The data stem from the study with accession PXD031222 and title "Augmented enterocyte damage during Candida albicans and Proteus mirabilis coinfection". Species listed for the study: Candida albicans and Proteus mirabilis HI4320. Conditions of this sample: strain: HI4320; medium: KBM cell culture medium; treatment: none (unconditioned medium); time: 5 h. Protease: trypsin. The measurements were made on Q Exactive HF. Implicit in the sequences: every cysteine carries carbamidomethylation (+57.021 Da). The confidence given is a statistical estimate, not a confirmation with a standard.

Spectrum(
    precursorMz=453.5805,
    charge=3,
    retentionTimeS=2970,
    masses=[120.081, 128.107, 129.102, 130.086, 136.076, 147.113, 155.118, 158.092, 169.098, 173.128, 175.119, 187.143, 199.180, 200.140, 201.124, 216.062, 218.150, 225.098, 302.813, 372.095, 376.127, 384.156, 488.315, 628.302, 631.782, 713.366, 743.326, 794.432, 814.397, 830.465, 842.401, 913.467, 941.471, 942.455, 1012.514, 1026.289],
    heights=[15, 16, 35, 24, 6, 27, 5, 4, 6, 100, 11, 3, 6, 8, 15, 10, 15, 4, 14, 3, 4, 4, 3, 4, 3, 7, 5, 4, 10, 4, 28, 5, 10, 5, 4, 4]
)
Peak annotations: 173.13 is a2, 129.10 is y1-H2O, 147.11 is y1, 130.09 is y1-NH3, 218.15 is y2, 201.12 is b2, 200.14 is y2-H2O, 913.47 is b8, 830.47 is y7
Putative peptide: TVVDNIRDEVAK
Match probability: 0.90
Other contenders: -
Molecular formula: C57H99N17O21
Calculated monoisotopic mass: 1357.7201 Da
From protein: Protein UshA [includes: UDP-sugar hydrolase and 5'-nucleotidase] (ushA, B4F1P5)
Organism: Proteus mirabilis
Residues whose order the peaks leave open: T1-V2, V3-N5, I6-D8, E9-V10